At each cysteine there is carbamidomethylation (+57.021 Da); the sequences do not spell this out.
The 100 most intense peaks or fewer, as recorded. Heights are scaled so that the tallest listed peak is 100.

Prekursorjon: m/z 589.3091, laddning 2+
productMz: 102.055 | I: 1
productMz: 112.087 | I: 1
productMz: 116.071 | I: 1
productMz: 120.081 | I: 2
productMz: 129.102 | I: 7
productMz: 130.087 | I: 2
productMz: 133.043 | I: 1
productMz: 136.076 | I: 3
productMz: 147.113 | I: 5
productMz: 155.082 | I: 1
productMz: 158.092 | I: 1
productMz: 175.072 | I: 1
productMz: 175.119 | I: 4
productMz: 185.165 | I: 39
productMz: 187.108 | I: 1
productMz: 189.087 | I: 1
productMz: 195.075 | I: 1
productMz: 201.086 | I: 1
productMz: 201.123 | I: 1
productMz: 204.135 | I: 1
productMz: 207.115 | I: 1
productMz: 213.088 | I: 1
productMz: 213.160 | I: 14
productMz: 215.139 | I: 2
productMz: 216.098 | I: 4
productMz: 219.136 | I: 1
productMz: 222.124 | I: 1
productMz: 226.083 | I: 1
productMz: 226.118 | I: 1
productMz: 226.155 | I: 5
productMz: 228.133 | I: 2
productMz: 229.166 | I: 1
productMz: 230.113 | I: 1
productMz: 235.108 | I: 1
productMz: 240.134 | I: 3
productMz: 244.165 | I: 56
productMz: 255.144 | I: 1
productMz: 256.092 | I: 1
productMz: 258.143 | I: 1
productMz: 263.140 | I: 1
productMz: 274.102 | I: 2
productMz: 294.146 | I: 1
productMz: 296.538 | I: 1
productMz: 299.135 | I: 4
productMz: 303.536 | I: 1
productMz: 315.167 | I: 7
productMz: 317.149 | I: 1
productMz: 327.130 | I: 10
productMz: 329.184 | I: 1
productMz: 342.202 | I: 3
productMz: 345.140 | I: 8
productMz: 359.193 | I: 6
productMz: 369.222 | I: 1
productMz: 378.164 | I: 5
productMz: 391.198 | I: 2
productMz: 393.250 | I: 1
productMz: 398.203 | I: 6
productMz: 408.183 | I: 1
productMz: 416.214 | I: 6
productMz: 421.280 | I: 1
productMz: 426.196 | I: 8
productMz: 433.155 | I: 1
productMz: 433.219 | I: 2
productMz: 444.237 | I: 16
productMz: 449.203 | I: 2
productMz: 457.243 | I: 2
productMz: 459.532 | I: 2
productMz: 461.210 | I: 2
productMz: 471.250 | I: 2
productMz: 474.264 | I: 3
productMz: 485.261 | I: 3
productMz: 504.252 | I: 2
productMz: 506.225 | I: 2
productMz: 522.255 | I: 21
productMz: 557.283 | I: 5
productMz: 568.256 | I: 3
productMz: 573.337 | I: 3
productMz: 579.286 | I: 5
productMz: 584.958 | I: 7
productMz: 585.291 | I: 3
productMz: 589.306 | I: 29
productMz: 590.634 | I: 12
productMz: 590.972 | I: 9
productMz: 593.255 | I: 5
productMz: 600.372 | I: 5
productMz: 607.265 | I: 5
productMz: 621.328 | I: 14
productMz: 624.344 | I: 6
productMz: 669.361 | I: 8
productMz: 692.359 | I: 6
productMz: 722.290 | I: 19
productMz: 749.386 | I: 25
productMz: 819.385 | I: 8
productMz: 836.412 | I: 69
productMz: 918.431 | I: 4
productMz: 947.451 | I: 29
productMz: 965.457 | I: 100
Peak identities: E immonium (102.055), y1-H2O (129.102), y1-NH3 (130.087), Y immonium (136.076), y1 (147.113), a2 (185.165), int(DP) (213.088), b2 (213.160), int(SGA) (216.098), y2-H2O (226.155), int(GAV) (228.133), y2 (244.165), int(ESG-H2O) (256.092), int(VY) (263.140), int(ESG) (274.102), int(SGAV) (315.167), b3 (342.202), int(ESGA) (345.140), y3 (359.193), int(VYD) (378.164), int(GAVY) (391.198), int(AVYD) (449.203), y4 (522.255), precursor 2+ (589.306), y5 (621.328), y6 (692.359), y7 (749.386), y8-NH3 (819.385), y8 (836.412), y9-H2O (947.451), y9 (965.457)
Best candidate: VIESGAVYDPK, almost certain, 99%
PTMs: none; Molecular formula: C53H84N12O18; Monoisotopic mass: 1176.6027 Da; Matched intensity: 70%; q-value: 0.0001; Protein: 60S acidic ribosomal protein P0 (CHLRE_12g520500v5, A8J5Z0); Residues: 200-210; Protein's organism: Chlamydomonas reinhardtii; Order taken from the database: V1-I2

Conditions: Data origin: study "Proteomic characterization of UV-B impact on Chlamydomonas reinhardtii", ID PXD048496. Derived from Chlamydomonas reinhardtii. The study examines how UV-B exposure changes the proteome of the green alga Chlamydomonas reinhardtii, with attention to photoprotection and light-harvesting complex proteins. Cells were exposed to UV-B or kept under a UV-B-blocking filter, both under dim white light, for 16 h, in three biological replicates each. The sample: material: cells, membrane-enriched pellet; treatment: control (UV-B blocked); time: 16 h; medium: High Salt Medium. enzyme=trypsin. The instrument was Q Exactive HF.